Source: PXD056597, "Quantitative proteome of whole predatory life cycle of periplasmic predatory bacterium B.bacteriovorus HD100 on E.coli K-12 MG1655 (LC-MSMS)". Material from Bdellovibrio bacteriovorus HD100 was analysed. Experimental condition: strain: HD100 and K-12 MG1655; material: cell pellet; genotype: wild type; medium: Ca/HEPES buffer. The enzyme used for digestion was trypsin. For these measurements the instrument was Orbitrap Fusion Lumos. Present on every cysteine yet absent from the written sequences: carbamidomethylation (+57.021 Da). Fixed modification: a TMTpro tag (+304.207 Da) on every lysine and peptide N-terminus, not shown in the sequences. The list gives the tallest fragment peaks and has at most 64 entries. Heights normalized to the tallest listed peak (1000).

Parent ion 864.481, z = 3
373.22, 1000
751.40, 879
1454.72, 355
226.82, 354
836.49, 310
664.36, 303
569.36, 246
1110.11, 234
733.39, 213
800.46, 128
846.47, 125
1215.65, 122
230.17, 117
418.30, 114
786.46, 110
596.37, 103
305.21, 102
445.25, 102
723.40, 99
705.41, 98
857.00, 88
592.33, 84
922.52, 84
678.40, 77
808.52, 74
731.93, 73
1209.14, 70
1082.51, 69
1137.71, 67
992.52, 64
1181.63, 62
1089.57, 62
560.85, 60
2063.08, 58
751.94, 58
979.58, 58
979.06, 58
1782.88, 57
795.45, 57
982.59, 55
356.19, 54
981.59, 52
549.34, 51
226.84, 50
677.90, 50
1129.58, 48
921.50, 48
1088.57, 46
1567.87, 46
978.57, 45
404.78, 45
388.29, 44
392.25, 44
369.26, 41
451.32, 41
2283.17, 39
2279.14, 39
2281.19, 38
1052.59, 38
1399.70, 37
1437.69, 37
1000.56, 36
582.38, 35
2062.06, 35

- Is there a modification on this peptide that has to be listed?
  None to report.

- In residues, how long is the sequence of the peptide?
  18 residues long.

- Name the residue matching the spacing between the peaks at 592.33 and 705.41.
  The separation is 113.08, consistent with leucine or isoleucine (L/I) at residue mass 113.08.

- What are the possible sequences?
  SAELKPGGNHIMLFDPTR
Confidence: 0.99

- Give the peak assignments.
  305.21 (intact tag); 356.19 (y3-NH3+); 373.22 (y3+); 392.25 (b1+); 560.85 (b5-NH3++); 569.36 (b5++); 592.33 (b3+); 705.41 (b4+); 731.93 (b9++); 800.46 (b10++); 857.00 (b11++); 922.52 (b12++); 979.06 (b13++); 992.52 (y8+); 1000.56 (y15++); 1052.59 (b14++); 1110.11 (b15++); 1129.58 (y9+); 1137.71 (b5+); 1437.69 (y13-NH3+); 1454.72 (y13+)